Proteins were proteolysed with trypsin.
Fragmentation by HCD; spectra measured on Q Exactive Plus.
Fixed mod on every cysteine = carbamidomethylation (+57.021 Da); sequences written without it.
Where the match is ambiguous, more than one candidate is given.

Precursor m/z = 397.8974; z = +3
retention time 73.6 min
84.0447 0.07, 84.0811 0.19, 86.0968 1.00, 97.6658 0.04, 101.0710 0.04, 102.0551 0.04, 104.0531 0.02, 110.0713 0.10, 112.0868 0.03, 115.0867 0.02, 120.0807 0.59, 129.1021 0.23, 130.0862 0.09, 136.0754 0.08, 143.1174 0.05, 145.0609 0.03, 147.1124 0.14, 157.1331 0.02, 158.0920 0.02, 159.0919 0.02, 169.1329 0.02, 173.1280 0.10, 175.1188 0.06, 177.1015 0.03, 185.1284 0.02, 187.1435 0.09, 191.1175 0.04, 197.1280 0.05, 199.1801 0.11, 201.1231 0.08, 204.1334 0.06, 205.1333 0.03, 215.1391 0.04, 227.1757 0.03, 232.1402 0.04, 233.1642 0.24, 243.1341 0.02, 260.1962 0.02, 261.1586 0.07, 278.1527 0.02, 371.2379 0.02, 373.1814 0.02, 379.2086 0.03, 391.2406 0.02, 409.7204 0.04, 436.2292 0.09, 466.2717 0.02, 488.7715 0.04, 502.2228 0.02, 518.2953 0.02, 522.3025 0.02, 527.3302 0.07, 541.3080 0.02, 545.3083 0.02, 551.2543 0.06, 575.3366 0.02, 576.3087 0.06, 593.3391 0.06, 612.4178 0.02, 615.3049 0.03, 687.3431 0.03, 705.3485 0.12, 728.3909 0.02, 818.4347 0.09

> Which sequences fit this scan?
{"LFLLQ[Deamidated]TRN[Deamidated]GK": "very high"}

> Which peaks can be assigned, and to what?
147.11,y1
204.13,y2
576.31,y5
705.35,y6
818.43,y7
409.72,y7++
261.16,b2
129.10,y1-H2O
130.09,y1-NH3
687.34,y6-H2O
233.16,a2
199.18,int LL-CO
215.14,int LQ[Deamidated]-CO
227.18,int LL
243.13,int LQ[Deamidated]
373.18,int TRN[Deamidated]
502.22,int Q[Deamidated]TRN[Deamidated]
84.08,immonium K-NH3
86.10,immonium L/I
112.09,immonium R-NH3
120.08,immonium F

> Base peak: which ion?
The annotation at m/z 86.0968 is immonium L/I, which stands for the immonium ion of leucine or isoleucine.

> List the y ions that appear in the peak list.
y1, y2, y5, y6 and y7.

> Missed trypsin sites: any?
Cleavage was missed after R7, for a total of 1.